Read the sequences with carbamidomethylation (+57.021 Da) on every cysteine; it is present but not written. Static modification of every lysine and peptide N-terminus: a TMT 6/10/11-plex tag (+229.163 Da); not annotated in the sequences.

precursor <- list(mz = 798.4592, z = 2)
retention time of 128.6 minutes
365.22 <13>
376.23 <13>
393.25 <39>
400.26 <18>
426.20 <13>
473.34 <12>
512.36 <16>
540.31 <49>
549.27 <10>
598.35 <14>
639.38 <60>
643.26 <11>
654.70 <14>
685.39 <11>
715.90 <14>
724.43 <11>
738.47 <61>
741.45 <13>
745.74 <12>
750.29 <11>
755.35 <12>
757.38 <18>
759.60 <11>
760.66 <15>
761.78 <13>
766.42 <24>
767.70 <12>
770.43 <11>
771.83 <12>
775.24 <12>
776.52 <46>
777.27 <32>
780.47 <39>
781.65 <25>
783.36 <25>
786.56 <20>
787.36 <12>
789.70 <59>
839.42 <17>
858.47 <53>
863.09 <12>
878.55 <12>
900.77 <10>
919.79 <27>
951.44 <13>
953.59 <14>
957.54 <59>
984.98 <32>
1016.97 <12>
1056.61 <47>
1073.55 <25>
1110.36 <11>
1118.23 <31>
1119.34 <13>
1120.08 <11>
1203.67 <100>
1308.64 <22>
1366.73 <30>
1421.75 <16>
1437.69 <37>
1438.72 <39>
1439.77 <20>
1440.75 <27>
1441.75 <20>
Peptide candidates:
1. YFVVTNNQLLR (prob. 0.99)
Formula: C71[13C]4H119N18[15N]O19
Calculated monoisotopic mass: 1594.9034 Da
Precursor mass error: +0.3 ppm
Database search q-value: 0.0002
From protein: Protein mono-ADP-ribosyltransferase PARP16 (PARP16, Q8N5Y8)
Location: 254-264
Order not fixed by the main ion series: N7-L9
Fragment annotation: 365.22 -> a(1)+; 393.25 -> b(1)+; 512.36 -> a(2)+ or y(4)-NH3+; 540.31 -> b(2)+; 639.38 -> b(3)+; 643.26 -> y(5)+; 738.47 -> b(4)+; 757.38 -> y(6)+; 789.70 -> prec-H2O++; 839.42 -> b(5)+; 858.47 -> y(7)+; 953.59 -> b(6)+; 957.54 -> y(8)+; 1056.61 -> y(9)+; 1203.67 -> y(10)+; 1308.64 -> b(9)+; 1421.75 -> b(10)+

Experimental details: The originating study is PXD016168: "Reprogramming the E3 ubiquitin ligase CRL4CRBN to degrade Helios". Derived from Homo sapiens. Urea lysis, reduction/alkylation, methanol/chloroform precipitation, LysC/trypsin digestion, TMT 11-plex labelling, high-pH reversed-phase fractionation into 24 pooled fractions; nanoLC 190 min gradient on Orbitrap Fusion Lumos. Proteins were cut into peptides with trypsin. Instrument = Orbitrap Fusion Lumos; fragmentation = CID. Fragment tolerance: 0.5 m/z.